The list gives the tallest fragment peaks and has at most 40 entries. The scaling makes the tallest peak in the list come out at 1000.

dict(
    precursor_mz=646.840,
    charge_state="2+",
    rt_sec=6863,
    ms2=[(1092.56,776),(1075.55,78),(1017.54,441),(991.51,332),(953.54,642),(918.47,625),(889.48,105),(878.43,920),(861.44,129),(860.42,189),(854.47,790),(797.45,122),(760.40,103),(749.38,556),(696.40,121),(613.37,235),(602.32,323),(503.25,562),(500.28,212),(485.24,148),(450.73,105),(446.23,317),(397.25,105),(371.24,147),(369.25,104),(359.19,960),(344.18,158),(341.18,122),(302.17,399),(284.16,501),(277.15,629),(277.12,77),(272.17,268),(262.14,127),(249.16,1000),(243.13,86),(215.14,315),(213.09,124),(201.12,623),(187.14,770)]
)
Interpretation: SITIEFVGSPDK (99%)
Mods: none
Molecular formula: C58H93N13O20
Matched intensity: 59%
Cleavages seen: 9 of 11
Observed mass: 1291.665 Da
Residues the ladder does not order: S1-I2, D11-K12
Labelled peaks: 187.14: IT-CO internal; 201.12: b2; 213.09: PD internal; 215.14: IT internal; 243.13: IE internal; 262.14: y2; 277.12: EF internal; 284.16: b3-H2O; 302.17: b3; 341.18: y3-H2O; 344.18: TIE internal; 359.19: y3; 397.25: b4-H2O; 446.23: y4; 485.24: y5-H2O; 503.25: y5; 602.32: y6; 749.38: y7; 860.42: y8-H2O; 878.43: y8; 991.51: y9; 1092.56: y10
Apparently also in the isolation window: YLVGTM(ox)IEVPR, 2+, precursor 647.35. Ions: 272.17: y2; 277.15: b2; 371.24: y3; 500.28: y4; 613.37: y5; 760.40: y6; 918.47: y8; 1017.54: y9

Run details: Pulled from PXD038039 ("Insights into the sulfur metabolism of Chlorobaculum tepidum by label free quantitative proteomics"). The sample was obtained from Chlorobaculum tepidum TLS. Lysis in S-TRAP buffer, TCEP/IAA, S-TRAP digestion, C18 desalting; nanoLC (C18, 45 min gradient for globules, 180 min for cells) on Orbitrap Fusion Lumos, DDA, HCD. The protease here was trypsin. Peptides were fragmented with HCD.